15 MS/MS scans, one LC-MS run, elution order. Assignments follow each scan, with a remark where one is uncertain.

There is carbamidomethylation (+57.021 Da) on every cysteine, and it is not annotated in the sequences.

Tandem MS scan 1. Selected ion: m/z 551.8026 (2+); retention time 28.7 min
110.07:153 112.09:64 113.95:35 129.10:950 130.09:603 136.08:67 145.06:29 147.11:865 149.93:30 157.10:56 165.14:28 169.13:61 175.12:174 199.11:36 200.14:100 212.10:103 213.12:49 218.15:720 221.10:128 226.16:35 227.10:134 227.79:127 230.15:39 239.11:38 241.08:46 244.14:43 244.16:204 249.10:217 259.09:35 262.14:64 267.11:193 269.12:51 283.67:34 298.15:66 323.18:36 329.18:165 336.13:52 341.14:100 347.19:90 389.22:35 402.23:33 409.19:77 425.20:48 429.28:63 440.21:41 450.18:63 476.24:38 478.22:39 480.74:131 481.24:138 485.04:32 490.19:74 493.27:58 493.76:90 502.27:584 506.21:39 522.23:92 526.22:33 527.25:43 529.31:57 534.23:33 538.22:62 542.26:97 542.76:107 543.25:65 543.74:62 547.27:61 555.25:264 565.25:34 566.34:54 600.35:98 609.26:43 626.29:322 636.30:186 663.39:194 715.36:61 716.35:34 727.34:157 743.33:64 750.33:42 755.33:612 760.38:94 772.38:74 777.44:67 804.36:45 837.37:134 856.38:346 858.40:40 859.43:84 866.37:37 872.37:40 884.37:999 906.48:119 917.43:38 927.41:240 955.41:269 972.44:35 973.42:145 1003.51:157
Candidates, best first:
1. VPQ(+0.98)NPHGKPK, 98%
Fragment matches: 110.07 imm H | 129.10 y1-H2O | 130.09 y1-NH3 | 147.11 y1 | 169.13 a2 | 226.16 y2-H2O | 244.16 y2 | 283.67 y5²⁺ | 323.18 HGK internal | 341.14 PQ(+0.98)N internal | 389.22 y7²⁺ | 429.28 y4 | 440.21 b4 | 493.76 y9-NH3²⁺ | 502.27 y9²⁺ | 566.34 y5 | 663.39 y6 | 777.44 y7 | 859.43 b8 | 906.48 y8

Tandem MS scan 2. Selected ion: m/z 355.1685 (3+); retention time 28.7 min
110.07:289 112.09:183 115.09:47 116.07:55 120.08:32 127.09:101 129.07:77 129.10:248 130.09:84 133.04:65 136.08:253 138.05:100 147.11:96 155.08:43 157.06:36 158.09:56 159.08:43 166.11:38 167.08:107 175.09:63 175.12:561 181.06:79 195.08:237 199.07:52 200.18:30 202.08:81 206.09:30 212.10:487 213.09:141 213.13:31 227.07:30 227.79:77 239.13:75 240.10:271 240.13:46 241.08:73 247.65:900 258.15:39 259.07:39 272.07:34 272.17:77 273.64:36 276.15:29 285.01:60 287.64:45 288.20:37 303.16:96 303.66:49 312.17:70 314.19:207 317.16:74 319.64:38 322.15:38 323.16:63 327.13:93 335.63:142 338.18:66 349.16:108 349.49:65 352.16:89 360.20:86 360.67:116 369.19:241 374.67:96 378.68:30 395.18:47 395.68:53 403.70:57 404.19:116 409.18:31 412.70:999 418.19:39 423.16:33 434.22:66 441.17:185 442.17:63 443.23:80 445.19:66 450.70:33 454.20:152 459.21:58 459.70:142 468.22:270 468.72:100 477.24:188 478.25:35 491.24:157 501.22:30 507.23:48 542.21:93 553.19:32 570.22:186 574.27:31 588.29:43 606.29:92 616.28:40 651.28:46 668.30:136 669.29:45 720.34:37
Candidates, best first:
1. QE(-18.01)SNEYRR, 55%
2. QES(-18.01)NEYRR, 30%
Fragment matches under the best match: 112.09 imm R-NH3 | 136.08 imm Y | 158.09 y1-NH3 | 166.11 y2²⁺ | 175.12 y1 | 181.06 E(-18.01)S-H2O internal | 199.07 E(-18.01)S internal | 202.08 SN internal | 212.10 a2 | 239.13 y3-NH3²⁺ | 240.10 b2 | 247.65 y3²⁺ | 303.16 y4-H2O²⁺ | 303.66 y4-NH3²⁺ | 312.17 y4²⁺ | 314.19 y2-NH3 | 327.13 b3 | 349.16 precursor-H2O³⁺ | 349.49 precursor-NH3³⁺ | 360.67 y5-NH3²⁺ | 369.19 y5²⁺ | 403.70 y6-H2O²⁺ | 404.19 y6-NH3²⁺ | 412.70 y6²⁺ | 423.16 b4-H2O | 441.17 b4 | 445.19 b7²⁺ | 459.21 y7-H2O²⁺ | 459.70 y7-NH3²⁺ | 468.22 y7²⁺ | 553.19 b5-NH3 | 570.22 b5 | 606.29 y4-NH3 | 720.34 y5-NH3

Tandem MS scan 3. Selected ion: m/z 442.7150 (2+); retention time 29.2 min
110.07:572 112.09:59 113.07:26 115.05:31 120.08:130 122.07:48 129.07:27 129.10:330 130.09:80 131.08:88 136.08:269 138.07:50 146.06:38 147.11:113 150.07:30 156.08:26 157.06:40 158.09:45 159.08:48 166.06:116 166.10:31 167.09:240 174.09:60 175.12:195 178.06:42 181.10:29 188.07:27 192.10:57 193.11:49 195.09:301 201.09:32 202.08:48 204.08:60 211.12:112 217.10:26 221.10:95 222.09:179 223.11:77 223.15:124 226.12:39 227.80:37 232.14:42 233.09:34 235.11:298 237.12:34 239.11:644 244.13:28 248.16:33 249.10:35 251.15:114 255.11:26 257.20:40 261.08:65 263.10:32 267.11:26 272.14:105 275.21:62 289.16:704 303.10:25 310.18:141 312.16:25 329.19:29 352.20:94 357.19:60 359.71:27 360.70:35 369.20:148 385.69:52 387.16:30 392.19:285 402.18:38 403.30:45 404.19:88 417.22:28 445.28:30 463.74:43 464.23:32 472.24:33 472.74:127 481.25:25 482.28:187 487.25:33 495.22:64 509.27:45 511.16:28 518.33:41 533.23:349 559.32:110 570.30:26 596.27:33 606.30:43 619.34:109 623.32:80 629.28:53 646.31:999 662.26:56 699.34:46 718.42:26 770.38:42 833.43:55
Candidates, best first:
1. THLEN(+0.98)NR, 99%
Fragment matches: 110.07 imm H | 112.09 imm R-NH3 | 158.09 y1-NH3 | 175.12 y1 | 211.12 a2 | 221.10 b2-H2O | 223.15 HL-CO internal | 239.11 b2 | 251.15 HL internal | 272.14 y2-NH3 | 289.16 y2 | 387.16 y3-NH3 | 392.19 y6²⁺ | 404.19 y3 | 481.25 b4 | 495.22 HLEN(+0.98) internal | 533.23 y4 | 596.27 b5 | 629.28 y5-NH3 | 646.31 y5

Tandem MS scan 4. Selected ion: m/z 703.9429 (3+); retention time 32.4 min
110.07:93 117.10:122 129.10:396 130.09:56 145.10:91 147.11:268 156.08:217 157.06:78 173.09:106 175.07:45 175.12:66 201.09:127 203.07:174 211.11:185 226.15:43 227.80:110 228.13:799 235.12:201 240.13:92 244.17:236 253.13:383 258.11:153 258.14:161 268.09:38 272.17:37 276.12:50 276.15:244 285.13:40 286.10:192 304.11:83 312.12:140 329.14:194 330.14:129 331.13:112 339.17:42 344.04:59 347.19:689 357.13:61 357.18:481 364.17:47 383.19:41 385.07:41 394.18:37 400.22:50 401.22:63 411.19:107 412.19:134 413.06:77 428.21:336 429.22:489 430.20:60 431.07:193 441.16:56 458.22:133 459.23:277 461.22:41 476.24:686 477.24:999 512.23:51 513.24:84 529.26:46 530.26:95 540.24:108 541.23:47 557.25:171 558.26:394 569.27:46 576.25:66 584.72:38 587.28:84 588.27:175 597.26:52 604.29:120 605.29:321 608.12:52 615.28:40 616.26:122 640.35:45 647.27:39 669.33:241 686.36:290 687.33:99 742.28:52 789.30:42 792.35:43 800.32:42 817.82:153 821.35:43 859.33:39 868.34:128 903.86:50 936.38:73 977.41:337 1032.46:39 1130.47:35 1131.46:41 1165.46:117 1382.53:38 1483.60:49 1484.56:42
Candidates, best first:
1. SDTATGGECTGHDSHSQEPH, 90%
Fragment matches: 110.07 imm H | 156.08 y1 | 175.07 a2 | 203.07 b2 | 235.12 y2-H2O | 253.13 y2 | 276.12 a3 | 286.10 b3-H2O | 304.11 b3 | 364.17 y3-H2O | 411.19 y7²⁺ | 597.26 y5 | 616.26 y11²⁺ | 789.30 y14²⁺ | 817.82 y15²⁺ | 821.35 y7 | 859.33 y16-H2O²⁺ | 868.34 y16²⁺ | 903.86 y17²⁺ | 936.38 y8 | 1130.47 y10 | 1131.46 y10 isotope

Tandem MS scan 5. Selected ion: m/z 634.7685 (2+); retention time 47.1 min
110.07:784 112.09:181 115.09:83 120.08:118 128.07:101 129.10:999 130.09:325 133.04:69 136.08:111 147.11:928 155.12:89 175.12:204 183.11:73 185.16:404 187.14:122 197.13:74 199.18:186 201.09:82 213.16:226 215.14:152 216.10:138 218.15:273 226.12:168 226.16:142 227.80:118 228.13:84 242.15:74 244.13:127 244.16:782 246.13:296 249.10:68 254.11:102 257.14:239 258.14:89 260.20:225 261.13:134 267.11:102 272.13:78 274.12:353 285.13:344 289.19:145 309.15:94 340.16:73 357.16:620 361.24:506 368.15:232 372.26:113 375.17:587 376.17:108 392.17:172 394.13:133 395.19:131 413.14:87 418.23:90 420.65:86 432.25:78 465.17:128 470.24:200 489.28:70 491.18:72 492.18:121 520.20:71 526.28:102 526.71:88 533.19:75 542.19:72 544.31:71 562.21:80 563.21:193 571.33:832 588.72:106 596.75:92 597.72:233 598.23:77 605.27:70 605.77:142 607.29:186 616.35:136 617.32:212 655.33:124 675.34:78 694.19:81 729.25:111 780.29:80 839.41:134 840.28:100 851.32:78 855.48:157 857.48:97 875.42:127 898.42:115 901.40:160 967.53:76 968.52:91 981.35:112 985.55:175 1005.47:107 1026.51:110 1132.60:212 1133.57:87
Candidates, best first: no reliable match

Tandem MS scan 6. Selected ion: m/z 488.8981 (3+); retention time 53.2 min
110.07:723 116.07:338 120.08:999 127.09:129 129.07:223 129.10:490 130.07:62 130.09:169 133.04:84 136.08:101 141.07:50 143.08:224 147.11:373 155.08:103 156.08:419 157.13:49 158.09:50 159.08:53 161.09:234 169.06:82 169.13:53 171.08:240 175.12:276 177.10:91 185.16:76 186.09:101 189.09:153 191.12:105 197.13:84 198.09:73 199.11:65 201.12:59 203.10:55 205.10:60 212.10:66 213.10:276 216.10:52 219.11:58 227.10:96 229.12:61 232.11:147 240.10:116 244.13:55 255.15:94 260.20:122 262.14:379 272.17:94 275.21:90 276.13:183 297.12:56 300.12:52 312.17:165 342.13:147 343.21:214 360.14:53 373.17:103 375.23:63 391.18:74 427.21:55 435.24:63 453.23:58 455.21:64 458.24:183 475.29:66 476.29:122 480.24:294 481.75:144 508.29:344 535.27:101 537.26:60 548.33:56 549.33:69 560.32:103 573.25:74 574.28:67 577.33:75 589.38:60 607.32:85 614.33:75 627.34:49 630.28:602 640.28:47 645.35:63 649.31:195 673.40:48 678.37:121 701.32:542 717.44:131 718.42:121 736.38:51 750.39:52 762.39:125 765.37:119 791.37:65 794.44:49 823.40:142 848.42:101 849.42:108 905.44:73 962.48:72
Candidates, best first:
1. STEGQGPYHPVVGH, 99%
Fragment matches: 110.07 imm H | 136.08 imm Y | 156.08 y1 | 161.09 a2 | 171.08 b2-H2O | 189.09 b2 | 213.10 y2 | 300.12 b3-H2O | 312.17 y3 | 453.23 y8²⁺ | 455.21 GPYH internal | 481.75 y9²⁺ | 508.29 y5 | 537.26 y10-NH3²⁺ | 645.35 y6 | 962.48 y9

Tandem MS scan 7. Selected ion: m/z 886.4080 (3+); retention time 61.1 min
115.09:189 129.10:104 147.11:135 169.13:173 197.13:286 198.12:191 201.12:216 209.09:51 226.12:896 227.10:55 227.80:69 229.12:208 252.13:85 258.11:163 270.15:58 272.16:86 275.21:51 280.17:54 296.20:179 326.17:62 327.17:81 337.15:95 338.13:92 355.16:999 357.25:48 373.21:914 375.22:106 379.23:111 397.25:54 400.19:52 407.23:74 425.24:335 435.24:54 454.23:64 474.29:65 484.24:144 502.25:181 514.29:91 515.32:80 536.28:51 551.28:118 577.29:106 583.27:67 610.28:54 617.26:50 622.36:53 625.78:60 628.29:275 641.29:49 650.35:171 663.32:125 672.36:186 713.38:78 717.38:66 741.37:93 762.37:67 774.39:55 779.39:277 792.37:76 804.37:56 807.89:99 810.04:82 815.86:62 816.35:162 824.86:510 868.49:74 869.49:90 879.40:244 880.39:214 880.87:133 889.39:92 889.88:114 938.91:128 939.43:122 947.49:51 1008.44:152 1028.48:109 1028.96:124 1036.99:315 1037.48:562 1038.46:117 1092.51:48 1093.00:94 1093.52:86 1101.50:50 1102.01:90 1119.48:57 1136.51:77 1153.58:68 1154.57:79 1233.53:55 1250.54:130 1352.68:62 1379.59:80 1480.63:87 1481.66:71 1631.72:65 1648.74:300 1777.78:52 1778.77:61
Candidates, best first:
1. VEPQEPVVEPATENQESENNCKK at M+2, 99%
Fragment matches: 129.10 y1-H2O | 147.11 y1 | 201.12 a2 | 229.12 b2 | 252.13 PAT-H2O internal | 270.15 PAT internal | 275.21 y2 | 296.20 PVV internal | 326.17 b3 | 337.15 EPQ-H2O internal | 355.16 EPQ internal | 425.24 EPVV internal | 435.24 y3 | 454.23 b4 | 551.28 PQEPV internal | 583.27 b5 | 617.26 y10-NH3²⁺ | 625.78 y10²⁺ | 641.29 PATENQ internal | 650.35 PQEPVV internal | 663.32 y5 | 762.37 b7-NH3 | 779.39 b7 | 792.37 y6 | 815.86 y14-H2O²⁺ | 816.35 y14-NH3²⁺ | 824.86 y14²⁺ | 879.40 y7 | 880.39 y15-H2O²⁺ | 880.87 y15-NH3²⁺ | 889.39 y15²⁺ | 889.88 y15²⁺ isotope | 938.91 y16²⁺ | 1008.44 y8 | 1028.48 y18-NH3²⁺ | 1036.99 y18²⁺ | 1037.48 y18²⁺ isotope | 1092.51 y19-H2O²⁺ | 1093.00 y19-NH3²⁺ | 1101.50 y19²⁺ | 1102.01 y19²⁺ isotope | 1119.48 y9-NH3 | 1136.51 y9 | 1233.53 y10-NH3 | 1250.54 y10 | 1379.59 y11 | 1480.63 y12 | 1631.72 y14-NH3 | 1648.74 y14 | 1777.78 y15 | 1778.77 y15 isotope

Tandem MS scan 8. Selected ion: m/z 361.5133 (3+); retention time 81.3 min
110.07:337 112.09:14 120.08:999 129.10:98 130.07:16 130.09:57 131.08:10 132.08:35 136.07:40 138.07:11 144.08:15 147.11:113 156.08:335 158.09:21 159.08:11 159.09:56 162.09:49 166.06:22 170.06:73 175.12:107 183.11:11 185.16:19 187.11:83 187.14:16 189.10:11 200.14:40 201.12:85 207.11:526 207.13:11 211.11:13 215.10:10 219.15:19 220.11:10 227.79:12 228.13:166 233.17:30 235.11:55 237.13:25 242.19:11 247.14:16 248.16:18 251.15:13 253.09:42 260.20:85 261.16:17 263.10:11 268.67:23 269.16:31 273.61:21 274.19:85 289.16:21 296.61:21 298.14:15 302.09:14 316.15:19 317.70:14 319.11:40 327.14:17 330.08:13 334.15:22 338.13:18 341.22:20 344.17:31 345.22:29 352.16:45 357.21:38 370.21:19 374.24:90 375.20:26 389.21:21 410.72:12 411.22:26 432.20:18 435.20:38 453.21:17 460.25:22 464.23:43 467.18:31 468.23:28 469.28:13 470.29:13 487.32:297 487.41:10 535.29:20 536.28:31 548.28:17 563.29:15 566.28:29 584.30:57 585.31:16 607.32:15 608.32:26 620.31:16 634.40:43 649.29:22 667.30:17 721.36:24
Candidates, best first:
1. FDVHDVTLH, 98%
Fragment matches: 110.07 imm H | 120.08 imm F | 138.07 y1-H2O | 156.08 y1 | 235.11 a2 | 251.15 y2-H2O | 263.10 b2 | 269.16 y2 | 298.14 DVT-H2O internal | 316.15 DVT internal | 352.16 DVH internal | 370.21 y3 | 410.72 y7²⁺ | 453.21 HDVT internal | 464.23 b8²⁺ | 468.23 y8²⁺ | 469.28 y4 | 584.30 y5 | 721.36 y6

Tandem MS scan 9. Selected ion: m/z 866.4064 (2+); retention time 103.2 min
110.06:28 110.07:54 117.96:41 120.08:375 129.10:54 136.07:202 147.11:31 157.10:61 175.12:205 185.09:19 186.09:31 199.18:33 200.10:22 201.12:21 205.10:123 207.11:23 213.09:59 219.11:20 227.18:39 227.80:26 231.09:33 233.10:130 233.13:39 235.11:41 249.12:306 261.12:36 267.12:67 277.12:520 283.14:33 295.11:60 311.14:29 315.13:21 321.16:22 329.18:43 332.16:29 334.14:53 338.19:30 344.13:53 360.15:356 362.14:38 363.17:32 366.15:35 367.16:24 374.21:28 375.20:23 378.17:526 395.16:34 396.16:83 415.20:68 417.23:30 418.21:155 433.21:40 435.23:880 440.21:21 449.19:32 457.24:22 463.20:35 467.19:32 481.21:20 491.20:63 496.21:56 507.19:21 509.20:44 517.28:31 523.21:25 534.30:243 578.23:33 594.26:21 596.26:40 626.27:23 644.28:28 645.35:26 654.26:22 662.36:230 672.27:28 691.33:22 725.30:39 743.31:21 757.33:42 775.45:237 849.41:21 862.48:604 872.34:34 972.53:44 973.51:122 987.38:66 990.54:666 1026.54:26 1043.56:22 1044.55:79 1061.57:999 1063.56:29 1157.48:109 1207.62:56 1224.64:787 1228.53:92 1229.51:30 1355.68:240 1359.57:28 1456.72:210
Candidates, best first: none found

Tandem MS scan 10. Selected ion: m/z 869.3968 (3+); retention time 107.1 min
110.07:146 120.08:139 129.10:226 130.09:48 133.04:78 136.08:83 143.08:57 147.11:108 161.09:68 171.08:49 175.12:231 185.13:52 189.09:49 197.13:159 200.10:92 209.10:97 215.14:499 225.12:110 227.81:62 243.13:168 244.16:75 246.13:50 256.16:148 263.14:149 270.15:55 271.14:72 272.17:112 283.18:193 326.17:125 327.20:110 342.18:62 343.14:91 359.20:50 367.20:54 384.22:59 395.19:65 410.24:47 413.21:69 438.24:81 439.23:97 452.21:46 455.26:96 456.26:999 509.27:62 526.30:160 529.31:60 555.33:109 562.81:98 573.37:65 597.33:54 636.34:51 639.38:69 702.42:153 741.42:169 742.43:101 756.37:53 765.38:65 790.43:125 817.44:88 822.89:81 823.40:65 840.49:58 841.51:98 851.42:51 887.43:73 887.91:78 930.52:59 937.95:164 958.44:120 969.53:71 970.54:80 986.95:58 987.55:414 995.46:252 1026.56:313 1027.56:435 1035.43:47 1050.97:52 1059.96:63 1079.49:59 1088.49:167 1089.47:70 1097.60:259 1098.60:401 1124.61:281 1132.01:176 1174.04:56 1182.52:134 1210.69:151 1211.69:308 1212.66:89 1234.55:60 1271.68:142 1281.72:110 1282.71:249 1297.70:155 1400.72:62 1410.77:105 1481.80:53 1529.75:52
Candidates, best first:
1. ELTSGEDTEDEEFHGLDEATLLR, 99%
Fragment matches: 110.07 imm H | 120.08 imm F | 175.12 y1 | 215.14 a2 | 225.12 b2-H2O | 243.13 b2 | 326.17 b3-H2O | 562.81 y10²⁺ | 573.37 y5 | 636.34 y11²⁺ | 702.42 y6 | 756.37 y13-H2O²⁺ | 765.38 y13²⁺ | 817.44 y7 | 822.89 y14²⁺ | 887.43 y15²⁺ | 930.52 y8 | 937.95 y16²⁺ | 969.53 y9-H2O | 970.54 y9-H2O isotope | 986.95 y17-NH3²⁺ | 987.55 y9 | 995.46 y17²⁺ | 1050.97 y18-H2O²⁺ | 1059.96 y18²⁺ | 1079.49 y19-H2O²⁺ | 1088.49 y19²⁺ | 1124.61 y10 | 1132.01 y20²⁺ | 1182.52 y21²⁺ | 1271.68 y11 | 1400.72 y12 | 1529.75 y13

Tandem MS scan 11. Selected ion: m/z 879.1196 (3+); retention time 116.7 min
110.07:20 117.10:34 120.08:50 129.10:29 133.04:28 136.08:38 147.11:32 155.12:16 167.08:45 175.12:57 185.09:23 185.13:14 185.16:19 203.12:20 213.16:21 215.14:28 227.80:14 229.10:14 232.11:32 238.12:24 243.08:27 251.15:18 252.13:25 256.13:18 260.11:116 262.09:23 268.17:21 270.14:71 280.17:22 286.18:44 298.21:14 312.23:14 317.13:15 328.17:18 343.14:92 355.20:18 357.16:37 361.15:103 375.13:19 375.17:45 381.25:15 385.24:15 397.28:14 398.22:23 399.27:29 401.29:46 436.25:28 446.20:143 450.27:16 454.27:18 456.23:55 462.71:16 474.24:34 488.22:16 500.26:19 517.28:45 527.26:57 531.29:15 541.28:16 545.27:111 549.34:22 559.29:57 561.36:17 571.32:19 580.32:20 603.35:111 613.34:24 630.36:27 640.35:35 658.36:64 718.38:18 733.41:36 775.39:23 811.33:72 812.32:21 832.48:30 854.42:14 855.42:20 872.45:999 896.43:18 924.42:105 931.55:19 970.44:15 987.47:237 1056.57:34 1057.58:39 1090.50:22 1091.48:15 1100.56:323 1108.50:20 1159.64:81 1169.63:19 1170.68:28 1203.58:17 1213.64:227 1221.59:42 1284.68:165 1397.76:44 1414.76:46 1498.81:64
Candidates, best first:
1. HSGNQTGQ(+0.98)LPSLPSAPMVVGDSTILK, 50%
2. HSGN(+0.98)QTGQLPSLPSAPMVVGDSTILK, 20%
3. HSGNQ(+0.98)TGQLPSLPSAPMVVGDSTILK, 20%
Fragment matches under the best match: 110.07 imm H | 129.10 y1-H2O | 147.11 y1 | 462.71 b9²⁺ | 561.36 y5 | 571.32 y11-H2O²⁺ | 580.32 y11²⁺ | 733.41 y7 | 811.33 b8 | 832.48 y8 | 896.43 a9 | 924.42 b9 | 931.55 y9 | 1056.57 y21²⁺ | 1090.50 b11-H2O | 1091.48 b11-NH3 | 1108.50 b11 | 1159.64 y11 | 1203.58 b12-H2O | 1213.64 y12-NH3 | 1221.59 b12 | 1414.76 y14

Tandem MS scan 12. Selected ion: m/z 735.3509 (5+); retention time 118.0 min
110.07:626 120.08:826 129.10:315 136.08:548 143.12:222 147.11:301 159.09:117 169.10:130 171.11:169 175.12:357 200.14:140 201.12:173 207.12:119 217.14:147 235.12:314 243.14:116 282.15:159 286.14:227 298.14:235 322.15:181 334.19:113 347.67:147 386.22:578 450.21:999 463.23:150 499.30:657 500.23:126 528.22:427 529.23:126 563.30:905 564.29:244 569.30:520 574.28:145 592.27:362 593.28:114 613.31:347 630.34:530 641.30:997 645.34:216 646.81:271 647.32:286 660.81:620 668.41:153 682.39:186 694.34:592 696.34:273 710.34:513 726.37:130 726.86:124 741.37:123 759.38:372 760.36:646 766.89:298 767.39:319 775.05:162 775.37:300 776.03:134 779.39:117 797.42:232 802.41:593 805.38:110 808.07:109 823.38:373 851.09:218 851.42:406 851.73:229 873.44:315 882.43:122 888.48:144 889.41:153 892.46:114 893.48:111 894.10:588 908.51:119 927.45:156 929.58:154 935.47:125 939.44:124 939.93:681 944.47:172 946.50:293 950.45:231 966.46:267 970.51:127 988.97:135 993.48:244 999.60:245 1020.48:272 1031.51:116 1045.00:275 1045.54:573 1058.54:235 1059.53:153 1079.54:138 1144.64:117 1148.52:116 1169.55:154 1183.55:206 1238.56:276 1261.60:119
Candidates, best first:
1. FGGEHIPNSPFHVLACDPLPHVEEPAEMLQM(+15.99)R at M+2, 99%
Fragment matches: 110.07 imm H | 120.08 imm F | 169.10 PA internal | 175.12 y1 | 207.12 PH-CO internal | 235.12 PH internal | 282.15 y4²⁺ | 298.14 EPA internal | 322.15 y2 | 334.19 PHV internal | 347.67 y5²⁺ | 386.22 y3-CH4SO | 450.21 y3 | 499.30 y4-CH4SO | 500.23 a5 | 528.22 b5 | 563.30 y4 | 592.27 b11²⁺ | 613.31 a6 | 630.34 y5-CH4SO | 641.30 b6 | 660.81 b12²⁺ | 694.34 y5 | 710.34 b13²⁺ | 759.38 y6-CH4SO | 766.89 b14²⁺ | 767.39 b14²⁺ isotope | 775.05 b21³⁺ | 802.41 b15²⁺ | 805.38 y6-H2O | 808.07 b22³⁺ | 823.38 y6 | 851.09 b23³⁺ | 882.43 b16²⁺ | 894.10 b24³⁺ | 939.44 b9 | 939.93 b17²⁺ | 1045.00 b19²⁺ | 1183.55 b11

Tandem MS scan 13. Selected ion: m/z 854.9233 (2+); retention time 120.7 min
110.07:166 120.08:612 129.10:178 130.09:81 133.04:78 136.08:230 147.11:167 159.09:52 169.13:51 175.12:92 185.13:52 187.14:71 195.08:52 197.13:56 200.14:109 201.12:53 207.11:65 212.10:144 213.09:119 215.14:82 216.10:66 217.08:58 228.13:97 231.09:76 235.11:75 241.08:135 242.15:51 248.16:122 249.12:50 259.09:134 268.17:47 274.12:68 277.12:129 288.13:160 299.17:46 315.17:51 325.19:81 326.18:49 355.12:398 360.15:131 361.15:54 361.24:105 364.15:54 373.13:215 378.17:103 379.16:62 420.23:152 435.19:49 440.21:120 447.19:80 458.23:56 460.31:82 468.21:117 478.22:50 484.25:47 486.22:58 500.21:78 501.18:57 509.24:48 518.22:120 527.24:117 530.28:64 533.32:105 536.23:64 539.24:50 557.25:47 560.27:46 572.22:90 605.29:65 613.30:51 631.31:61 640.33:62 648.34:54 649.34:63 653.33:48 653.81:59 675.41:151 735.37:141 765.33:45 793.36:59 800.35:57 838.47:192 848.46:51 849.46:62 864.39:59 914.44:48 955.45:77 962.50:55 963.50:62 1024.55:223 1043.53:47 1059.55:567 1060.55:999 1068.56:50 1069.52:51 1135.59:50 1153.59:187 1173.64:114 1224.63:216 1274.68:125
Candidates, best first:
1. ASFETLPN(+0.98)ISDLCLK, 85%
Fragment matches: 120.08 imm F | 129.10 y1-H2O | 130.09 y1-NH3 | 133.04 imm C(cam) | 147.11 y1 | 288.13 b3-H2O | 360.15 FET-H2O internal | 364.15 SFE internal | 378.17 FET internal | 420.23 y3 | 435.19 b4 | 518.22 b5-H2O | 533.32 y4 | 536.23 b5 | 631.31 b6-H2O | 648.34 y5 | 735.37 y6 | 848.46 y7 | 963.50 y8 | 1043.53 y9-NH3 | 1060.55 y9 | 1173.64 y10 | 1274.68 y11

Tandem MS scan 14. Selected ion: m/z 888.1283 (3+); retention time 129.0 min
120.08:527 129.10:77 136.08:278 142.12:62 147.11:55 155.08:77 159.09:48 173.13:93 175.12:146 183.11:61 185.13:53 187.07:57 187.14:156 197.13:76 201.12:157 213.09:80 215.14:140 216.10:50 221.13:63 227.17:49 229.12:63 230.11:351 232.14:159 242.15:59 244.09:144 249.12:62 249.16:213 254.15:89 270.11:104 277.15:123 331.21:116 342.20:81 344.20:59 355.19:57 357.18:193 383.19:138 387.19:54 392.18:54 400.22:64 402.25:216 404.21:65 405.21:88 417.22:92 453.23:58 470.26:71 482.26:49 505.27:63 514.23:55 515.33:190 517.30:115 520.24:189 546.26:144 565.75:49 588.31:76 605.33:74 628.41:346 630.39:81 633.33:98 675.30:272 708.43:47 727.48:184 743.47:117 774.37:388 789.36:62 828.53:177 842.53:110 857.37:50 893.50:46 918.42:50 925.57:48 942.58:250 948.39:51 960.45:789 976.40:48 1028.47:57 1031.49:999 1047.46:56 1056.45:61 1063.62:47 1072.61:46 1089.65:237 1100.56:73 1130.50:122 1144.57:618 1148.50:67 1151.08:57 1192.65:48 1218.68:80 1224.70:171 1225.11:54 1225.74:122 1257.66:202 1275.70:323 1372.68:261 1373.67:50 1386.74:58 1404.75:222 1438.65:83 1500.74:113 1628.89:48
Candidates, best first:
1. ITFTGEADQAPGVEPGDIVLLLQEK with a sodium ion in place of a proton (+21.982 Da) (unlocalised), 75%
Fragment matches: 120.08 imm F | 129.10 y1-H2O | 147.11 y1 | 187.14 a2 | 197.13 b2-H2O | 215.14 b2 | 344.20 b3-H2O | 387.19 y3-NH3 | 404.21 y3 | 517.30 y4 | 630.39 y5 | 743.47 y6 | 842.53 y7 | 857.37 b8 | 1028.47 a10 | 1056.45 b10 | 1100.56 y21²⁺ | 1151.08 y22²⁺ | 1438.65 b14

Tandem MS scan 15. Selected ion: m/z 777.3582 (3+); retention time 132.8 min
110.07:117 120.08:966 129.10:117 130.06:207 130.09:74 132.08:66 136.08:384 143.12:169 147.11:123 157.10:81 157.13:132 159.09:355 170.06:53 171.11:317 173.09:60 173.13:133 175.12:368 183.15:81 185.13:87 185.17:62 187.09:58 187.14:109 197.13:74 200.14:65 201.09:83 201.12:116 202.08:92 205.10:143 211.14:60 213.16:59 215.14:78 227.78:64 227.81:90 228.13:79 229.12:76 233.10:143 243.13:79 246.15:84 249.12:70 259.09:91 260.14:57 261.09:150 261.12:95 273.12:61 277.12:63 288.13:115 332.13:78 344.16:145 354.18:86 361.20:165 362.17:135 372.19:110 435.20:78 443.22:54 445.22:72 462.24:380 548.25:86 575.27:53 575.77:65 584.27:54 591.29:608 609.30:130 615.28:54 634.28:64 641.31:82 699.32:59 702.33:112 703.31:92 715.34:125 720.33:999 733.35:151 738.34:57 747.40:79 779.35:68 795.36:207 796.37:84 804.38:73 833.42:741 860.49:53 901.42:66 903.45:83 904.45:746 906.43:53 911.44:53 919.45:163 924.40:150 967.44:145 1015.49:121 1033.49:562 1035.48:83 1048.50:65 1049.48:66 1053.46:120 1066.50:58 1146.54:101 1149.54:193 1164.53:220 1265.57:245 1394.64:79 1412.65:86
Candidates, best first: no confident match

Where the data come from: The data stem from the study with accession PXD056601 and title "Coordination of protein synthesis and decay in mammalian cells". Taxonomy: Mus musculus. Digestion enzyme: trypsin. Fragmentation: HCD; instrument: Orbitrap Exploris 480.